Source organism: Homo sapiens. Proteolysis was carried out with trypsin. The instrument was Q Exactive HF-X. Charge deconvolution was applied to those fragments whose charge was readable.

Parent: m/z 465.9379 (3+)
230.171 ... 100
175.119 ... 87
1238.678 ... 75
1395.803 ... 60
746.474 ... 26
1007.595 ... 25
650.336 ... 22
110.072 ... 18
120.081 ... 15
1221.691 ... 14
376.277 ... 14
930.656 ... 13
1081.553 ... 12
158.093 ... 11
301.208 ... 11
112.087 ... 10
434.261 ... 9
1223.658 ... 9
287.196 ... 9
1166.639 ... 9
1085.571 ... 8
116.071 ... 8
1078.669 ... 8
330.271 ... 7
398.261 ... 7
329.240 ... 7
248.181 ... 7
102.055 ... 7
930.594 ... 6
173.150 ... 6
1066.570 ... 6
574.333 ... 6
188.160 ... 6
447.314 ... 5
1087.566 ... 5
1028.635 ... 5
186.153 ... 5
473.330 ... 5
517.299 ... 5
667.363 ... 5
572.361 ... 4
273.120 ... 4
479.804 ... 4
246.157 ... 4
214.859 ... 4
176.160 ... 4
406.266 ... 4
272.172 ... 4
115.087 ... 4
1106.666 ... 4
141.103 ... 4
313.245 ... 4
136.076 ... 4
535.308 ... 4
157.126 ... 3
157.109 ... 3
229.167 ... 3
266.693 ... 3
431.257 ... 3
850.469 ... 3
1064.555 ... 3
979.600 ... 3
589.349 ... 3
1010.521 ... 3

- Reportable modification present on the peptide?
  The answer is yes: a TMT 6/10/11-plex tag on the N-terminus and a TMT 6/10/11-plex tag on K5.

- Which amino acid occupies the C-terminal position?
  Residue: arginine (R).

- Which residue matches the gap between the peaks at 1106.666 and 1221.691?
  The spacing comes out at 115.025. That corresponds to aspartate (D), residue mass 115.027.

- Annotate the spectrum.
  230.17 (tag ion) | 175.12 (y1) | 1395.80 (precursor) | 746.47 (y4) | 1007.60 (b5) | 650.34 (b4) | 120.08 (immonium F) | 1221.69 (b7) | 158.09 (y1-NH3) | 112.09 (immonium R-NH3) | 434.26 (b2) | 287.20 (b1) | 1078.67 (a6) | 517.30 (b3-H2O) | 572.36 (internal DK(tmt)V) | 273.12 (y2-NH3) | 406.27 (a2) | 1106.67 (b6) | 535.31 (b3) | 157.11 (y1-H2O) | 431.26 (y5++) | 979.60 (a5)

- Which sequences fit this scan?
  (tmt)-GFTDK(tmt)VDR
Match confidence: 0.99